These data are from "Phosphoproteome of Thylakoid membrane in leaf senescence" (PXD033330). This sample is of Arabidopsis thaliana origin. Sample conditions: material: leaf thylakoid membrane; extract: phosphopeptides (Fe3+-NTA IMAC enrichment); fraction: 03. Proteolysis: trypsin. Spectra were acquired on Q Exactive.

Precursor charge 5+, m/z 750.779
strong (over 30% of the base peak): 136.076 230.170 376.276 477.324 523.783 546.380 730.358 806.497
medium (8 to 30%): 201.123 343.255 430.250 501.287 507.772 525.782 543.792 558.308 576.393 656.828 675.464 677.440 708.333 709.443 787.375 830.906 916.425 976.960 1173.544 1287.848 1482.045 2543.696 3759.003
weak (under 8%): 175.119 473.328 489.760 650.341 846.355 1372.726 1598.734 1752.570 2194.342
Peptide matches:
1) (tmt)-AEAGGDGEEEEK(tmt)YETYEIEVEQPYGLK(tmt) - 99%
Calculated mass: 3748.8452 Da
Cleavages seen: 13 of 26
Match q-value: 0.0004
Fragment matches:
- immonium Y, 136.076
- tag ion, 230.170
- y1, 376.276
- b2, 430.250
- b3, 501.287
- y3, 546.380
- b4, 558.308
- y4, 709.443
- b6, 730.358
- b7, 787.375
- y5, 806.497
- b12++, 830.906
- b8, 916.425
- b14++, 976.960
- b17++, 1173.544